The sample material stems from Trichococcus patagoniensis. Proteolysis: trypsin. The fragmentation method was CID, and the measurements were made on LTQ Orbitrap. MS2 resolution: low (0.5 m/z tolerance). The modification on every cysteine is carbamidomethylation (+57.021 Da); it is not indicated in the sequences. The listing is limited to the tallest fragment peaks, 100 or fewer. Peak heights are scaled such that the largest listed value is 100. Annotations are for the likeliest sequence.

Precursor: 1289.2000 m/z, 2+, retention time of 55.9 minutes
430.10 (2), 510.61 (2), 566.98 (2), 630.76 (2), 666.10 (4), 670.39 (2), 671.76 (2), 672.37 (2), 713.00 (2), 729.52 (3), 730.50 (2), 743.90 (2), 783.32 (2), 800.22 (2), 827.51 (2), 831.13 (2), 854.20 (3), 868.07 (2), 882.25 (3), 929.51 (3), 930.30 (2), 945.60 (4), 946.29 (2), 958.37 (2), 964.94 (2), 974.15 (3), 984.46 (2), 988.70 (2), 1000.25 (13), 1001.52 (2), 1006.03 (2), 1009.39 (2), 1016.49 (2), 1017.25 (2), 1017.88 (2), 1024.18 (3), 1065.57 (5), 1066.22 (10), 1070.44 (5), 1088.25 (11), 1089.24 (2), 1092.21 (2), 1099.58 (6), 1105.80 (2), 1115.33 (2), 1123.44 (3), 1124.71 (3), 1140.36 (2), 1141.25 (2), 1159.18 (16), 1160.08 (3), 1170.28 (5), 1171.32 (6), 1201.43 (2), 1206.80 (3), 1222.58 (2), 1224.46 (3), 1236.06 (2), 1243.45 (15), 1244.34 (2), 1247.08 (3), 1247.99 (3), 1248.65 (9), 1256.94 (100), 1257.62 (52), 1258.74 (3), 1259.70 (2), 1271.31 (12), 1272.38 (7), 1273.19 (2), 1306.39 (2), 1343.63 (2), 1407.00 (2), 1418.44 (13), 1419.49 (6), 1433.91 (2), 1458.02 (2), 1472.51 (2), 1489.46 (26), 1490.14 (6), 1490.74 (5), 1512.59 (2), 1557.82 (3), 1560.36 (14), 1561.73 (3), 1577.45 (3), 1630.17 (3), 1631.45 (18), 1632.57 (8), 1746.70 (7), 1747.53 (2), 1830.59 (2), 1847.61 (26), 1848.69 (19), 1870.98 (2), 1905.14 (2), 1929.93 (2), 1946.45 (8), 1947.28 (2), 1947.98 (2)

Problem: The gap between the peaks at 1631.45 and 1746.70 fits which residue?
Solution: Gap: 115.25 | Match: aspartate (D) | Residue mass: 115.03

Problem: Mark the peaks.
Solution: 1000.25 [y10], 1009.39 [y21^2+], 1017.25 [b10], 1066.22 [y22^2+], 1088.25 [b11], 1089.24 [b11 13C], 1123.44 [y23^2+], 1141.25 [b12-H2O], 1159.18 [b12], 1160.08 [b12 13C], 1170.28 [y12], 1271.31 [y13], 1272.38 [y13 13C], 1306.39 [b13], 1418.44 [y14], 1419.49 [y14 13C], 1472.51 [y15-NH3], 1489.46 [y15], 1577.45 [b16], 1631.45 [y17], 1632.57 [y17 13C], 1746.70 [y18], 1747.53 [y18 13C], 1847.61 [y19], 1848.69 [y19 13C]

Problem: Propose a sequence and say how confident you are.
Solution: M(ox)LADLAVTDAAAFTAVAEQAKAALAK
Confidence: firm

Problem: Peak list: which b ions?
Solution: b10, b11, b12, b13 and b16.

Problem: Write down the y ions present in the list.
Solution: y10, y12, y13, y14, y15, y17, y18, y19, y21, y22 and y23.

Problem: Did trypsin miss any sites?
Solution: Uncut after K21; total 1.